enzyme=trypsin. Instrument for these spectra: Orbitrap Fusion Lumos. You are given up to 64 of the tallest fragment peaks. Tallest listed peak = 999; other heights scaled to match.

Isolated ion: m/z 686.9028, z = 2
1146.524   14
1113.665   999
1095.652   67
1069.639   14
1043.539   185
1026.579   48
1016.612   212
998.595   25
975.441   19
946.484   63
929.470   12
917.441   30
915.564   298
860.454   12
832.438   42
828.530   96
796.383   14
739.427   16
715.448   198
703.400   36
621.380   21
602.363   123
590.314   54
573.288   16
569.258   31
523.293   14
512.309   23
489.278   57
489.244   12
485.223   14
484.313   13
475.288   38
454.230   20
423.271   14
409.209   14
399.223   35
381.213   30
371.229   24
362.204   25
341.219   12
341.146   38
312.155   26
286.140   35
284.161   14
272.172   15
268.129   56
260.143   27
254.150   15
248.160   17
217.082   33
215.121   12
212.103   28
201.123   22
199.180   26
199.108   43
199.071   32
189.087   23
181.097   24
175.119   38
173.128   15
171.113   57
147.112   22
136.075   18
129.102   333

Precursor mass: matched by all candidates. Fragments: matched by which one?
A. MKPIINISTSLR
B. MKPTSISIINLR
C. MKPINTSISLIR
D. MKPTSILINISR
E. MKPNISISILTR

Candidate D. b and y ions matched to peaks: 5 for A, 8 for B, 5 for C, 10 for D and 5 for E.

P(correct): 99%
Peaks accounted for: 175.119: y(1) +R, 489.278: y(4) +NIS, 602.363: y(5) +I, 715.448: y(6) +L, 828.530: y(7) +I, 915.564: y(8) +S, 1016.612: y(9) +T, 1113.665: y(10) +P, 621.380: y(11)++ +K, 260.143: b(2) +MK, 998.595: y(9)-H2O, 1095.652: y(10)-H2O, 171.113: int(PT-CO), 173.128: int(SI-CO), 181.097: int(PT-H2O), 189.087: int(TS), 199.108: int(PT), 201.123: int(SI), 268.129: int(PTS-H2O), 286.140: int(PTS), 341.219: int(LIN), 399.223: int(PTSI), 512.309: int(PTSIL)